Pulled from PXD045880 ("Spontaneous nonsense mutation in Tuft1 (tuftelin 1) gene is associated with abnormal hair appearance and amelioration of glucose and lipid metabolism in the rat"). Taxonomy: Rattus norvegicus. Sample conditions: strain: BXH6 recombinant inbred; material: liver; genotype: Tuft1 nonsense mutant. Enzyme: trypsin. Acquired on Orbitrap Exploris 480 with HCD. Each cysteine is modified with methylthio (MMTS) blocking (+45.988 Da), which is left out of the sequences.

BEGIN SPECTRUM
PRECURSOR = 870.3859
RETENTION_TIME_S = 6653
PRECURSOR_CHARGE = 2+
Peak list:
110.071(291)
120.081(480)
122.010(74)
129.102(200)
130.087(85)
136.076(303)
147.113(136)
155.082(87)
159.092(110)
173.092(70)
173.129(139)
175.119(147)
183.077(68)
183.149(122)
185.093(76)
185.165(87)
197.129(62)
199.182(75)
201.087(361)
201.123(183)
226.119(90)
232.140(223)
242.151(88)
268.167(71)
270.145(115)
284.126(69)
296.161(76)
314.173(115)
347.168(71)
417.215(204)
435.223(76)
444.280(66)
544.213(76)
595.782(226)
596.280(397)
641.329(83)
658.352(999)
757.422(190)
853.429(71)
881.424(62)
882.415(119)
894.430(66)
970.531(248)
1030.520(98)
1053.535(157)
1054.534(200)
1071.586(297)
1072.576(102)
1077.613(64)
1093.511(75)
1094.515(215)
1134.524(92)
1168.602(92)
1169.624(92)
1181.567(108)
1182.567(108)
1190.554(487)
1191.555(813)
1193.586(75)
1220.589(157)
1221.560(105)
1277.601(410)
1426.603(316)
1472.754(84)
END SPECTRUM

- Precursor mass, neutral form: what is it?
  Neutral mass = 2 × (m/z − 1.00728) = 1738.757 Da.

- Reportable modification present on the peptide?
  No, none.

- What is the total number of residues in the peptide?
  Number of residues: 16.

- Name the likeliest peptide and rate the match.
  * EALCGCTVNVPTLDGR (very strong)

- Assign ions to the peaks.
  a2 at 173.092; y1 at 175.119; b2-H2O at 183.077; b2 at 201.087; y2 at 232.140; b3-H2O at 296.161; b3 at 314.173; y3 at 347.168; y6-NH3 at 641.329; y6 at 658.352; y7 at 757.422; y9 at 970.531; y10 at 1071.586; y11 at 1220.589; y12 at 1277.601; y13 at 1426.603